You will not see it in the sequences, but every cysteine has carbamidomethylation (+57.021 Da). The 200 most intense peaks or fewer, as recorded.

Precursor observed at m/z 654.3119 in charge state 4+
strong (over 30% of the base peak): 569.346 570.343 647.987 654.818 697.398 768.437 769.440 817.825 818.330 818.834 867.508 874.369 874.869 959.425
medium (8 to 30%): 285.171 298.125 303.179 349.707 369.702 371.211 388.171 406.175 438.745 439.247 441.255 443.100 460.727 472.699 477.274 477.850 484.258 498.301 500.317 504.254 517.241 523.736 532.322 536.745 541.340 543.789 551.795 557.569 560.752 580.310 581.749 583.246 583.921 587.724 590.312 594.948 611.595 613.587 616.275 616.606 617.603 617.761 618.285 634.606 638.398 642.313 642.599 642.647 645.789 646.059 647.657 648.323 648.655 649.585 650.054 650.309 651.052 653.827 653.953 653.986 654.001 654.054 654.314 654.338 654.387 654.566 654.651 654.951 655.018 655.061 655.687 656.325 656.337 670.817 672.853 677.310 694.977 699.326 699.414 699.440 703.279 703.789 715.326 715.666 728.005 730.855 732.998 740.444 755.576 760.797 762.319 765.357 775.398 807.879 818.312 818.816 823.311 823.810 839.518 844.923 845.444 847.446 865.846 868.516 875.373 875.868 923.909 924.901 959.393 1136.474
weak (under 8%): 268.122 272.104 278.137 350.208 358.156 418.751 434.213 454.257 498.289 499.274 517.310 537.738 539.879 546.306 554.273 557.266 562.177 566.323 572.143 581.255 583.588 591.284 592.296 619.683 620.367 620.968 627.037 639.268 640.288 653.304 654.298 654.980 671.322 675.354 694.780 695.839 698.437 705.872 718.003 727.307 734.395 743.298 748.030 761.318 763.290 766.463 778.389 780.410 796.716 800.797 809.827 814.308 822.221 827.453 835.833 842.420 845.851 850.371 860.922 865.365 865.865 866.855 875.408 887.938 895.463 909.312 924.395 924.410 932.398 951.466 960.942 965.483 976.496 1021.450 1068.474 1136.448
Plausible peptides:
1. LRDIAQAVLNDEDDRYDGHDAGR (prob. 0.90)
Theoretical neutral mass: 2613.2168 Da
Error: +0.7 ppm
Share of listed intensity explained: 34%
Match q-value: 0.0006
Observed mass: 2613.218 Da
Order not shown by the fragments: L1-I4, E12-D13, R15-Y16, D17-G18, H19-D20, A21-R23
What each peak is: 768.437 -> b(7), 874.869 -> y(15)++ isotope, 817.825 -> y(14)++, 874.369 -> y(15)++, 818.330 -> y(14)++ isotope, 818.834 -> y(14)++ 2nd isotope, 867.508 -> b(8), 697.398 -> b(6), 569.346 -> b(5), 769.440 -> b(7) isotope, 959.425 -> y(17)++, 923.909 -> y(16)++, 498.301 -> b(4), 875.868 -> y(15)++ 3rd isotope, 760.797 -> y(13)++, 303.179 -> y(3), 703.279 -> y(12)++, 650.054 -> precursor-NH3++++, 523.736 -> y(9)++, 740.444 -> a(7), 875.373 -> y(15)++ 2nd isotope, 616.606 -> y(16)+++ isotope, 583.246 -> y(15)+++, 654.314 -> precursor++++, 650.309 -> precursor-NH3++++ isotope, 865.846 -> y(15)-NH3++, 654.566 -> precursor++++ isotope, 616.275 -> y(16)+++, 868.516 -> b(8) isotope, 285.171 -> b(5)++, 581.255 -> y(10)++, 865.365 -> y(15)-H2O++, 694.780 -> y(12)-NH3++, 278.137 -> y(5)++, 924.410 -> y(16)++ isotope, 727.307 -> y(7), 865.865 -> y(15)-H2O++ isotope

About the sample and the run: Biological source: Adineta vaga. Sample conditions: material: whole animal soluble protein extract. Peptides were generated by digestion with trypsin. Mass spectrometer: timsTOF Pro.